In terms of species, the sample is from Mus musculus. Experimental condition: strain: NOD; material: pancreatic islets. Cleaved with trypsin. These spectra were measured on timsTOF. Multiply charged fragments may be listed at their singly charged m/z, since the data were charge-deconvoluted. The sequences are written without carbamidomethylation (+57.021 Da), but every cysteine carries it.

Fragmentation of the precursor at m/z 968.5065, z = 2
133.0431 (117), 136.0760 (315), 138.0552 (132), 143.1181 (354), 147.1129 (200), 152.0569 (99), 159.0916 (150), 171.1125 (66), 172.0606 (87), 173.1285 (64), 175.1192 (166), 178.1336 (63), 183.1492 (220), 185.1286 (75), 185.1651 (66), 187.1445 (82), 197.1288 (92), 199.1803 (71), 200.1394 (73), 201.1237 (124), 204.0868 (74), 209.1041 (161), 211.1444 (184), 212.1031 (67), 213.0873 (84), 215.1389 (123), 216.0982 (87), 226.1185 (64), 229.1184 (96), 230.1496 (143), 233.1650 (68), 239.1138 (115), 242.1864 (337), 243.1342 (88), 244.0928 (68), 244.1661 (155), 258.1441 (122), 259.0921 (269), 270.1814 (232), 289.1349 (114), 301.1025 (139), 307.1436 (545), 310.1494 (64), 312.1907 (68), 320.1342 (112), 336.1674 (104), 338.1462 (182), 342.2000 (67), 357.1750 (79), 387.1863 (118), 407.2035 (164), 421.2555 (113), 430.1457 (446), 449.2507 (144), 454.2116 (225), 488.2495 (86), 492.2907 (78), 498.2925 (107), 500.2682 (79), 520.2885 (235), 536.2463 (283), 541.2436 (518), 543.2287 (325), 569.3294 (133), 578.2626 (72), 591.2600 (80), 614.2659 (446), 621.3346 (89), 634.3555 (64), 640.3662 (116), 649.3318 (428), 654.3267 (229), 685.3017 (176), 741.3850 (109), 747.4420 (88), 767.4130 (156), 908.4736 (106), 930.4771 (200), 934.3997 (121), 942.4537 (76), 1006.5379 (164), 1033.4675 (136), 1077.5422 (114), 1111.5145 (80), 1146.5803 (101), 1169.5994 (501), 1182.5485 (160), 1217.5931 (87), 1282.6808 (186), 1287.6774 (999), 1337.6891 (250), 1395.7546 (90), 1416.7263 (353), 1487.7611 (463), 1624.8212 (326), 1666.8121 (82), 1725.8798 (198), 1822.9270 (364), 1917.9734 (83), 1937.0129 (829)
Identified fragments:
147.11  y1 +K
307.14  y2 +C
454.21  y3 +F
541.24  y4 +S
654.33  y5 +L
767.41  y6 +L
930.48  y7 +Y
1077.54  y8 +F
1287.68  y10 +PL
1416.73  y11 +E
1487.76  y12 +A
1624.82  y13 +H
1725.88  y14 +T
1822.93  y15 +P
211.14  b2 +IP
312.19  b3 +T
449.25  b4 +H
520.29  b5 +A
649.33  b6 +E
1006.54  b9 +PLF
1169.60  b10 +Y
1282.68  b11 +L
289.13  y2-H2O
183.15  a2
421.26  a4
492.29  a5
621.33  a6
173.13  int LS-CO
201.12  int LS
209.10  int HA
239.11  int TH
310.15  int THA
320.13  int HAE-H2O
336.17  int PTH
338.15  int HAE
407.20  int PTHA
536.25  int PTHAE
634.36  int PLFYL
747.44  int PLFYLL
133.04  imm C(cam)
136.08  imm Y
First choice: IPTHAEPLFYLLSFCK
P(correct): 99%
Runners-up: none
PTMs: only the fixed ones
Chemical formula: C93H138N20O23S
Calculated monoisotopic mass: 1934.9964 Da
Mass error: +1.0 ppm
From protein: Glucose-6-phosphatase 2 (G6pc2, Q9Z186)
Location: 312-327
Species: Mus musculus
Order taken from the database: P7-L8